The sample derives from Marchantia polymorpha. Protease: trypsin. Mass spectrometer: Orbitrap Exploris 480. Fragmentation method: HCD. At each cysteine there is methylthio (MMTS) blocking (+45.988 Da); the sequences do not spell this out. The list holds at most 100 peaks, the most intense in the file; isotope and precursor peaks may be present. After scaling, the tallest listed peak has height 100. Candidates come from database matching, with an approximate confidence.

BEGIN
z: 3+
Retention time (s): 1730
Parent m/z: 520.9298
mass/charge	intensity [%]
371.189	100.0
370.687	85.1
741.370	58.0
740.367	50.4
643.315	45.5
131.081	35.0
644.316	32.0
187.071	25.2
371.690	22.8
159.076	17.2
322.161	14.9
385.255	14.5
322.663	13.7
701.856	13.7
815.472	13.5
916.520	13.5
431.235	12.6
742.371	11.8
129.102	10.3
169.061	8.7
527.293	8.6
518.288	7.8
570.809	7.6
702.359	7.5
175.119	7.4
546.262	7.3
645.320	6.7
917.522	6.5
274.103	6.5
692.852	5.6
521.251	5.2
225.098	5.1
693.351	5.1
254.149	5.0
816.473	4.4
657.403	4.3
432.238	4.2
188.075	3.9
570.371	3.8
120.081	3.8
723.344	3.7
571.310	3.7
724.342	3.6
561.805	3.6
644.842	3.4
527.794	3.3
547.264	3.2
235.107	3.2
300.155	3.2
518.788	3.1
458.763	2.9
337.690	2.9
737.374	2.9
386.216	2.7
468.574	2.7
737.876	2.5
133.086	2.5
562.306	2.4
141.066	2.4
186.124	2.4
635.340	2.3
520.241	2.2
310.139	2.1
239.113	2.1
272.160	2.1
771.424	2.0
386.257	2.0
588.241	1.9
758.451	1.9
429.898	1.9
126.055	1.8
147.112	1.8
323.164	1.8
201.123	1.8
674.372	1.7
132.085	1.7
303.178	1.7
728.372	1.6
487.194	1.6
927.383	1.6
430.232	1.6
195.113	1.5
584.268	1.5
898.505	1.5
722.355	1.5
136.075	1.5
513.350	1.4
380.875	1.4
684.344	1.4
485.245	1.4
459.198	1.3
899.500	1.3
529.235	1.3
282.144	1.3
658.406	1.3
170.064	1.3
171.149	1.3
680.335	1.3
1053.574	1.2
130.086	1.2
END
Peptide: SADFSHTGTSGKPLR (prob. 0.99)
Molecular formula: C66H105N21O23 | Bonds covered: 13 of 14 | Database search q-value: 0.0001 | Source protein: C2H2-type domain-containing protein (AXG93_2294s1380, A0A176WEI8) | Precursor neutral mass: 1559.768 Da | Order not shown by the fragments: P13-L14
Assignments:
ion	m/z
a2	131.081
b2	159.076
y3	385.255
y13++	701.856
y8	815.472
y9	916.520
y10++	527.293
y10-H2O++	518.288
y11++	570.809
y13++ 13C	702.359
y1	175.119
y9 13C	917.522
b3	274.103
y13-H2O++	692.852
y13-H2O++ 13C	693.351
y8 13C	816.473
y6	657.403
y5	570.371
imm(F)	120.081
y11++ 13C	571.310
y11-H2O++	561.805
y10++ 13C	527.794
y10-H2O++ 13C	518.788
y9++	458.763
y14++	737.374
y14++ 13C	737.876
y11-H2O++ 13C	562.306
b2-H2O	141.066
y12-H2O++	635.340
y3 13C	386.257
y7	758.451
y12+++	429.898
a2 13C	132.085
y14-H2O++	728.372
internal-DFSH	487.194
y12+++ 13C	430.232
y9-H2O	898.505
y4	513.350
y6 13C	658.406
y10	1053.574